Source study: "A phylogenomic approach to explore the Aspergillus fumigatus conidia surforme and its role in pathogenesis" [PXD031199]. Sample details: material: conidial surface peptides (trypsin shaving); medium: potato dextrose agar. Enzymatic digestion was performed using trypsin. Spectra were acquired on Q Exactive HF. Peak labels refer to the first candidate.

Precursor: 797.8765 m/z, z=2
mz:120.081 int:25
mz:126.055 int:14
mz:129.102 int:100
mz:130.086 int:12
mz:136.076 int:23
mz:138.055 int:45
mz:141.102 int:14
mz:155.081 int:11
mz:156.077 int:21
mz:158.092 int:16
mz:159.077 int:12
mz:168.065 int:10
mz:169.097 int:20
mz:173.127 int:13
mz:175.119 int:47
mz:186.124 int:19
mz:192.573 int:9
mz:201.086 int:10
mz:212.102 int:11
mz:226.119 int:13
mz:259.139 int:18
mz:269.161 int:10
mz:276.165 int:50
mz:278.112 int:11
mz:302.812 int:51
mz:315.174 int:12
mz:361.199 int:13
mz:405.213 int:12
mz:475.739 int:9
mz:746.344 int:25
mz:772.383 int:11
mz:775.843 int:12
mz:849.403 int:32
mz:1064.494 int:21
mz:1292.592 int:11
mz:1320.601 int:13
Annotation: 175.119 y1 +R, 276.165 y2 +T, 405.213 y3 +E, 849.403 y7, 1064.494 y9 +TN, 159.077 b2 +TG, 315.174 b3 +R, 746.344 b7, 158.092 y1-NH3, 259.139 y2-NH3, 120.081 imm F
Call: TGRSETNPFAEETR (0.99)
Modifications: none
Theoretical neutral mass: 1593.7383 Da
Backbone bonds with an ion: 7 of 13
Order not shown by the fragments: T1-G2, S4-E5, T6-N7, P8-E11